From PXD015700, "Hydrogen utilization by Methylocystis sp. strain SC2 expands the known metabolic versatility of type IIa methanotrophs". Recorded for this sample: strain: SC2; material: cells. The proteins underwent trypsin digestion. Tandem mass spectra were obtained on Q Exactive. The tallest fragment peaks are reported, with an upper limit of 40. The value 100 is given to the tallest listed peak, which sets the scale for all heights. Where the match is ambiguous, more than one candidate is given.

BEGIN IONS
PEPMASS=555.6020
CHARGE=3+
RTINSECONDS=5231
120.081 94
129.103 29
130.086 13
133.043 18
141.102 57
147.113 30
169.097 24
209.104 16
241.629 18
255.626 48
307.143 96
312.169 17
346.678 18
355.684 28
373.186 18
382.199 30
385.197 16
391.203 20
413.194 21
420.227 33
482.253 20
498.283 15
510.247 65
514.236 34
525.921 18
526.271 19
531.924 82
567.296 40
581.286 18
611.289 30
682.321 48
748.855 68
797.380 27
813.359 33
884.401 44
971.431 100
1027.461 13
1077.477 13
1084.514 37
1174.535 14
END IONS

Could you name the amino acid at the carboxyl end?
Lysine, written K.

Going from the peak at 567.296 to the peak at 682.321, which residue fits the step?
Delta = 115.025; match: aspartate (D) (residue mass 115.027).

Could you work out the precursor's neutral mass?
1663.784 Da, which is the difference m/z − 1.00728 multiplied by 3.

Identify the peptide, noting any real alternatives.
APGFAHLSAMDFLC(cam)K
ID confidence: 0.99

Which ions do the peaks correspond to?
147.11 = y1; 307.14 = y2; 420.23 = y3; 567.30 = y4; 682.32 = y5; 813.36 = y6; 884.40 = y7; 971.43 = y8; 1084.51 = y9; 611.29 = y10²⁺; 748.86 = y13²⁺; 797.38 = y14²⁺; 531.92 = y14³⁺; 169.10 = b2; 373.19 = b4; 581.29 = b6; 391.20 = b8²⁺; 129.10 = y1-H2O; 130.09 = y1-NH3; 382.20 = b8-H2O²⁺; 141.10 = a2; 209.10 = int AH; 413.19 = int GFAH; 510.25 = int PGFAH; 120.08 = imm. F; 133.04 = imm. C(cam)